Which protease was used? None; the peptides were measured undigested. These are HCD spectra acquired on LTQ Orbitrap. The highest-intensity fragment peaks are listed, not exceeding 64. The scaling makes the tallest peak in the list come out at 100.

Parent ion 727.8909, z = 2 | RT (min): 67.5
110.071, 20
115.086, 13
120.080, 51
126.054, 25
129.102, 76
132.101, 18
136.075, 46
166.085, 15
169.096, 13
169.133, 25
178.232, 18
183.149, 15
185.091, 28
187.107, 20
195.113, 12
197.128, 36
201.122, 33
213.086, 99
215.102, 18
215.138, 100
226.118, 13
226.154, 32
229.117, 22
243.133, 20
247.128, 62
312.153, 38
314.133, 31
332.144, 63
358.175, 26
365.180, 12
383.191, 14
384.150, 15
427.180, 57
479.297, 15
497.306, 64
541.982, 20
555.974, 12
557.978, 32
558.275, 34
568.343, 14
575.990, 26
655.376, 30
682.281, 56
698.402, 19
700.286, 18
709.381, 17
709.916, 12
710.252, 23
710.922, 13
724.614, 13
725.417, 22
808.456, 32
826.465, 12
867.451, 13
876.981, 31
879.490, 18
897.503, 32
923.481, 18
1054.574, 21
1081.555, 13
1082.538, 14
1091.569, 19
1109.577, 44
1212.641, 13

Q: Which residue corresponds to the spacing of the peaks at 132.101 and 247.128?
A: The observed gap, 115.027, agrees with the residue mass of aspartate (D), 115.027.

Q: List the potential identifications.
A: EISAPKVTAPDVDL
Conf.: confident

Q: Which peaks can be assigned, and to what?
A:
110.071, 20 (unassigned)
115.086, 13 (unassigned)
120.080, 51 (unassigned)
126.054, 25 (unassigned)
129.102, 76 (unassigned)
132.101, 18 (y1)
136.075, 46 (unassigned)
166.085, 15 (unassigned)
169.096, 13 (unassigned)
169.133, 25 (unassigned)
178.232, 18 (unassigned)
183.149, 15 (unassigned)
185.091, 28 (unassigned)
187.107, 20 (unassigned)
195.113, 12 (unassigned)
197.128, 36 (unassigned)
201.122, 33 (unassigned)
213.086, 99 (unassigned)
215.102, 18 (unassigned)
215.138, 100 (a2)
226.118, 13 (unassigned)
226.154, 32 (unassigned)
229.117, 22 (y2-H2O)
243.133, 20 (b2)
247.128, 62 (y2)
312.153, 38 (b3-H2O)
314.133, 31 (unassigned)
332.144, 63 (unassigned)
358.175, 26 (unassigned)
365.180, 12 (unassigned)
383.191, 14 (b4-H2O)
384.150, 15 (unassigned)
427.180, 57 (int(PDVD))
479.297, 15 (unassigned)
497.306, 64 (int(PKVTA))
541.982, 20 (unassigned)
555.974, 12 (unassigned)
557.978, 32 (unassigned)
558.275, 34 (y5)
568.343, 14 (unassigned)
575.990, 26 (unassigned)
655.376, 30 (unassigned)
682.281, 56 (unassigned)
698.402, 19 (unassigned)
700.286, 18 (unassigned)
709.381, 17 (unassigned)
709.916, 12 (unassigned)
710.252, 23 (unassigned)
710.922, 13 (unassigned)
724.614, 13 (unassigned)
725.417, 22 (b7)
808.456, 32 (b8-H2O)
826.465, 12 (b8)
867.451, 13 (unassigned)
876.981, 31 (unassigned)
879.490, 18 (b9-H2O)
897.503, 32 (b9)
923.481, 18 (unassigned)
1054.574, 21 (y10)
1081.555, 13 (unassigned)
1082.538, 14 (unassigned)
1091.569, 19 (b11-H2O)
1109.577, 44 (b11)
1212.641, 13 (y12)

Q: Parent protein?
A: Neuroblast differentiation-associated protein AHNAK (AHNAK, Q09666), residues 4910 to 4923.

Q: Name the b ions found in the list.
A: b2, b7, b8, b9 and b11.

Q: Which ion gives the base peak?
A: m/z 215.138: a2, the first 2 residues (EI), charge 1+, minus CO.

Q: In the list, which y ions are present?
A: y1, y2, y5, y10 and y12.